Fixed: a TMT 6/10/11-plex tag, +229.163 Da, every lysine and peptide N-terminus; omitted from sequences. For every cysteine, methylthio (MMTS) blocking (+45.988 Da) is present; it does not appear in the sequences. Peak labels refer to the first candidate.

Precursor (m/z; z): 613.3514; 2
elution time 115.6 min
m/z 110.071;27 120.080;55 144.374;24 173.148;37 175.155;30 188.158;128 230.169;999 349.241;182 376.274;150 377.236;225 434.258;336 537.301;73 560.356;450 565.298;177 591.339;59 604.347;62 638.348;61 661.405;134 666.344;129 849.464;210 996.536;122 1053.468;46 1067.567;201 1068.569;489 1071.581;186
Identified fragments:
* 376.274 = y1
* 560.356 = y3
* 661.405 = y4
* 849.464 = y6
* 377.236 = b1
* 434.258 = b2
* 565.298 = b3
* 666.344 = b4
* 349.241 = a1
* 537.301 = a3
* 638.348 = a4
* 604.347 = p-H2O(2+)
* 120.080 = imm F
* 230.169 = whole tag
Possible identities:
- FGMTPSK [99%]
Modifications: only the fixed ones; Formula: C50[13C]8H94N10[15N]2O14S; Precursor error: -4.9 ppm; Explained intensity: 71%; Backbone bonds with an ion: 5 of 6; Neutral mass: 1224.688 Da

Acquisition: Species in the dataset: Mus musculus and Rattus norvegicus. Enzymatic digestion was performed using trypsin. Data were collected on Q Exactive HF.